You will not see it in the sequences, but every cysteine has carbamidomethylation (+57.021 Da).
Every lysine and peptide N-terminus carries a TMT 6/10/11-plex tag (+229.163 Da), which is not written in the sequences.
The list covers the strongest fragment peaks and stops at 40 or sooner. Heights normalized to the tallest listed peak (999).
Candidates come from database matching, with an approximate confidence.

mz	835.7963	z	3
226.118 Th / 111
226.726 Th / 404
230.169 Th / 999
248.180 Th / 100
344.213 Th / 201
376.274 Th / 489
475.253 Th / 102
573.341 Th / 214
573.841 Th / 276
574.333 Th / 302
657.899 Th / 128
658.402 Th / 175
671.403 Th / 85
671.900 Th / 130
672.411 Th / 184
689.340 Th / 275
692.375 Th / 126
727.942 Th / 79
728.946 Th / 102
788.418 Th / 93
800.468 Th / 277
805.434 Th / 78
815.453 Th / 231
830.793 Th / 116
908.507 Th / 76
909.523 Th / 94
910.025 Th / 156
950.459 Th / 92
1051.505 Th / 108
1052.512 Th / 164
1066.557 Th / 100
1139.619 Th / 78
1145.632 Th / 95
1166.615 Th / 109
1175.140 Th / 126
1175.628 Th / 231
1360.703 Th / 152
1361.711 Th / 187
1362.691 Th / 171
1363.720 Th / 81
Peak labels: 230.169 intact tag; 344.213 b1; 376.274 y1; 475.253 b2; 573.341 b6²⁺; 573.841 b6²⁺ M+1; 574.333 b6²⁺ M+2; 671.403 b8²⁺; 671.900 b8²⁺ M+1; 672.411 b8²⁺ M+2; 689.340 b4; 692.375 y4; 727.942 b9²⁺; 788.418 b5; 950.459 y6; 1051.505 y7; 1360.703 y10; 1361.711 y10 M+1
Likeliest peptide: NMVDVKPVITEESNDK, firm, 99%
Chemical formula: C100[13C]12H188N23[15N]3O35S
Theoretical neutral mass: 2504.3765 Da
Cleavages seen: 10 of 15
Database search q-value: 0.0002
Residues whose order the peaks leave open: V3-D4, P7-V8, S13-D15

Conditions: The sample originates from Arabidopsis thaliana. Conditions of this sample: material: whole seedlings. Proteins were digested with trypsin. Instrument and fragmentation method: Q Exactive, HCD.